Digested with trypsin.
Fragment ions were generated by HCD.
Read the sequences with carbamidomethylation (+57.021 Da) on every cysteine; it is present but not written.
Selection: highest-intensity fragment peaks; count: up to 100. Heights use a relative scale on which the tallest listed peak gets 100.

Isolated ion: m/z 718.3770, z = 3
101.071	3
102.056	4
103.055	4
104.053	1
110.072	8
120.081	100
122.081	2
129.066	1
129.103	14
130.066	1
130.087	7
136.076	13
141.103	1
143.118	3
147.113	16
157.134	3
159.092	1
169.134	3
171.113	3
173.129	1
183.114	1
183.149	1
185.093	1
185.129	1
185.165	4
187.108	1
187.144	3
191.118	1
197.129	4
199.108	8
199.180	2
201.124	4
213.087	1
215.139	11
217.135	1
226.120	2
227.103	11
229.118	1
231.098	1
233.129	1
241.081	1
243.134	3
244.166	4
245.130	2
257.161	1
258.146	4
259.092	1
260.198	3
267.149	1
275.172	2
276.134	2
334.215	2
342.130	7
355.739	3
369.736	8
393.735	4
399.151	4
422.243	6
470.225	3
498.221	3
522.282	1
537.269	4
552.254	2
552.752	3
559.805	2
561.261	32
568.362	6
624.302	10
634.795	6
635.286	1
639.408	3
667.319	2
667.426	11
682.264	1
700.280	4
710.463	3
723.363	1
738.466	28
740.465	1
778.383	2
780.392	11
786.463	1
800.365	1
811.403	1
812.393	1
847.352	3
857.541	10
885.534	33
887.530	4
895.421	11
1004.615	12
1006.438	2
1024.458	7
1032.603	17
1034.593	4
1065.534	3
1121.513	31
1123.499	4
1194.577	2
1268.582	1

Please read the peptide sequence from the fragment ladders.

The precursor at m/z 718.3770 with charge 3+ has a neutral mass of 2152.109 Da.

Series: y; read from: C-terminus; start: water plus a proton (19.018):
y1 147.113: +128.095 = K
y2 275.172: +128.059 = Q
y3 422.243: +147.071 = F
y4 537.269: +115.026 = D
y5 624.302: +87.033 = S
y6 723.363: +99.061 = V
y7 780.392: +57.029 = G
y8 895.421: +115.029 = a gap consistent with D
y9 1024.458: +129.037 = E
y10 1121.513: +97.055 = P
y11 1268.582: +147.069 = F
Intact peptide (MH+) less the final y ion: 884.53 = a gap (residues unknown)

Starting from a proton (1.007), the b series reads from the N-terminus:
b(n) 568.362: +567.355 = a gap (residues unknown)
b(n) 667.426: +99.064 = V
b(n) 738.466: +71.040 = A
b(n) 885.534: +147.068 = F
b(n) 1032.603: +147.069 = F

Putting the steps together: <567.355>VAFFPE<115.029>GVSDFQK. This is not a full sequence.

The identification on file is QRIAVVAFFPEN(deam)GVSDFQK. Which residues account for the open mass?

- QRIAV: calculated 567.349, observed 567.355
- N(deam): calculated 115.027, observed 115.029
Its calculated mass is 2152.095 Da, and the precursor gives 2152.109.

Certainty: 0.98
Assigned peaks: [(101.071, "a(1)"), (102.056, "Imm-E"), (120.081, "Imm-F"), (129.103, "y(1)-18"), (130.087, "y(1)-17"), (143.118, "internal AV-28"), (147.113, "y(1)"), (157.134, "internal IA-28"), (171.113, "internal AV"), (185.129, "internal IA"), (187.108, "internal VS"), (191.118, "b(3)-17(2+)"), (199.108, "internal PE-28"), (217.135, "internal FP-28"), (227.103, "internal PE"), (245.130, "internal FP"), (257.161, "y(2)-18"), (258.146, "y(2)-17"), (275.172, "y(2)"), (276.134, "internal FQ"), (334.215, "b(6)(2+)"), (342.130, "internal PEN(deam)"), (369.736, "b(7)(2+)"), (399.151, "internal PEN(deam)G"), (422.243, "y(3)"), (498.221, "internal PEN(deam)GV"), (537.269, "y(4)"), (552.254, "y(10)-18(2+)"), (552.752, "y(10)-17(2+)"), (561.261, "y(10)(2+)"), (568.362, "b(5)"), (624.302, "y(5)"), (634.795, "y(11)(2+)"), (667.426, "b(6)"), (723.363, "y(6)"), (738.466, "b(7)"), (780.392, "y(7)"), (857.541, "a(8)"), (885.534, "b(8)"), (895.421, "y(8)"), (1024.458, "y(9)"), (1032.603, "b(9)"), (1121.513, "y(10)"), (1268.582, "y(11)")]